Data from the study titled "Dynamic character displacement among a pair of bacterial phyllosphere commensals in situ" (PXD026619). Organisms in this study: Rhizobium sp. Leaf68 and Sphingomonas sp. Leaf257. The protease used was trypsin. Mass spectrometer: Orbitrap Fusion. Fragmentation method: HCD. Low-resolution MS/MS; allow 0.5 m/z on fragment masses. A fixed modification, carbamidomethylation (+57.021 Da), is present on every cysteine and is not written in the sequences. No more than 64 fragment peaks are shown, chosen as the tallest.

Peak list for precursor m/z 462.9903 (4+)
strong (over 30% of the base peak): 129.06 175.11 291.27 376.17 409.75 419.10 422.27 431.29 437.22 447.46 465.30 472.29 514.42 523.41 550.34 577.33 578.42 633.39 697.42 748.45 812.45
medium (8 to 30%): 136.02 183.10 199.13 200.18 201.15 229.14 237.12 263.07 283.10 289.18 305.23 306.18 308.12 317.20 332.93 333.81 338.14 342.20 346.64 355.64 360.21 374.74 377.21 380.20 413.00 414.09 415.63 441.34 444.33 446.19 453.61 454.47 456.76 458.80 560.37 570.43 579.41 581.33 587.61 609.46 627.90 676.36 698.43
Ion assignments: y1 +R = 175.11, y5 = 577.33, y6 +V = 676.36, y10++ = 570.43, b4 = 472.29, b5 +H = 609.46, b7++ +TY = 437.22, b9++ +GD = 523.41, b10++ +K = 587.61, y3-NH3 = 360.21, y4-H2O = 446.19, y2-NH3 or y5++ = 289.18, prec-H2O++++ = 458.80, immonium Y = 136.02
Call: SRVEHTYGDKVLSAMR (firm)
Modified residues: none
Calculated mass: 1847.9312 Da
Precursor mass error: +0.5 ppm
Bonds covered: 8 of 15
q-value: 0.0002
Residues the ladder does not order: S1-E4, G8-D9, L12-M15